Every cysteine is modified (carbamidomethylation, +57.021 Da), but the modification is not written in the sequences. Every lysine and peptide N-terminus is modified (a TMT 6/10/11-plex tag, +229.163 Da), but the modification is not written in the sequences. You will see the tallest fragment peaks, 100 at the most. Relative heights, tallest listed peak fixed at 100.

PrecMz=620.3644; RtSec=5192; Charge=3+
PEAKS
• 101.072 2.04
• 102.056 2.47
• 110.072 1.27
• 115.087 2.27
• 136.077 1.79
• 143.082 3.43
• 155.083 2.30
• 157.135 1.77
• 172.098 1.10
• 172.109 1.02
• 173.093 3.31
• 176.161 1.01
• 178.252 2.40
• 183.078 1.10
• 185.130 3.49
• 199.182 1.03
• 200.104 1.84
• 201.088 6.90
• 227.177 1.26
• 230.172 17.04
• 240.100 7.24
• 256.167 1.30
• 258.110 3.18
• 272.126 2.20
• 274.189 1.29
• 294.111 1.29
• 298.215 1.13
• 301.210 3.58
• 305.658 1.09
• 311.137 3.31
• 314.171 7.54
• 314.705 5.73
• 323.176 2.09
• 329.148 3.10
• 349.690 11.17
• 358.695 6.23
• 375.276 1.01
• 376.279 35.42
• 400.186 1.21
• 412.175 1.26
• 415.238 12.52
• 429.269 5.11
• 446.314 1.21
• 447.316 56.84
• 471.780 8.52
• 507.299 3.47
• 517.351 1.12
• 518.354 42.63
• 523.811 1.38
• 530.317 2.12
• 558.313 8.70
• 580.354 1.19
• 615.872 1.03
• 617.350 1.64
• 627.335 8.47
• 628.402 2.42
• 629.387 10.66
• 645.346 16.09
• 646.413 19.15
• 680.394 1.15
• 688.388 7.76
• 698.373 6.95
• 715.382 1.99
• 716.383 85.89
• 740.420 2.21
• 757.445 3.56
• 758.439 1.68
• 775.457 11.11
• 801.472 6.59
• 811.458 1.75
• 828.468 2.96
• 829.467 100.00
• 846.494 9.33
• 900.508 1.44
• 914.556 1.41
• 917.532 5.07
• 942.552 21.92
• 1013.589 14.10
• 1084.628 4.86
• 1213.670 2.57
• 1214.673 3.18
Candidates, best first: {"AQESALLAAEQAAK": "99%"}
Modifications: only the fixed ones; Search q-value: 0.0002; Protein: Methylenetetrahydrofolate reductase (Dhaf_0077, B8FY41); Residues: 31-44; Organism: Desulfitobacterium hafniense; Observed mass: 1858.071 Da; Stretches of unproven order: none
Fragment ions: [(101.072, "imm. Q"), (102.056, "imm. E"), (115.087, "int. AA-CO"), (143.082, "int. AA"), (157.135, "int. AL-CO"), (172.109, "int. QA-CO"), (173.093, "int. AE-CO"), (183.078, "int. AE-H2O"), (185.130, "int. AL"), (199.182, "int. LL-CO"), (200.104, "int. QA"), (201.088, "int. AE"), (227.177, "int. LL"), (230.172, "tag ion"), (240.100, "int. QE-H2O"), (256.167, "int. LAA"), (258.110, "int. QE"), (272.126, "int. AAE"), (298.215, "int. ALL"), (301.210, "b1"), (311.137, "int. AEQ-H2O"), (329.148, "int. AEQ"), (376.279, "y1"), (400.186, "int. AAEQ"), (415.238, "y6-NH3^2+"), (429.269, "b2"), (447.316, "y2"), (507.299, "y8-NH3^2+"), (518.354, "y3"), (530.317, "a3"), (558.313, "b3"), (617.350, "a4"), (627.335, "b4-H2O"), (628.402, "y4-H2O"), (629.387, "y4-NH3"), (645.346, "b4"), (646.413, "y4"), (688.388, "a5"), (698.373, "b5-H2O"), (716.383, "b5"), (757.445, "y5-H2O"), (775.457, "y5"), (801.472, "a6"), (811.458, "b6-H2O"), (829.467, "b6"), (846.494, "y6"), (900.508, "y7-NH3"), (914.556, "a7"), (917.532, "y7"), (942.552, "b7"), (1013.589, "b8"), (1084.628, "b9"), (1213.670, "b10"), (1214.673, "b10 13C")]

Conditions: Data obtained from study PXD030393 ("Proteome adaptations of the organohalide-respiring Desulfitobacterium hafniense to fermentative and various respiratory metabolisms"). The sample was obtained from Desulfitobacterium hafniense DCB-2. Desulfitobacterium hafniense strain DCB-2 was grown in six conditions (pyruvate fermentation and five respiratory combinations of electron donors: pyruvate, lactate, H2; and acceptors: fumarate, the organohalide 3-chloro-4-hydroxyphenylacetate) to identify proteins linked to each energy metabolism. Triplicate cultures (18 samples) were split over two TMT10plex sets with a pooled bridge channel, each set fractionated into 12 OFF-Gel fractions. Experimental condition: strain: DCB-2; material: cells; extract: OFF-Gel peptide fraction; fraction: 01. Peptides were generated by digestion with trypsin. MS/MS on Orbitrap Fusion Lumos, fragmentation by HCD.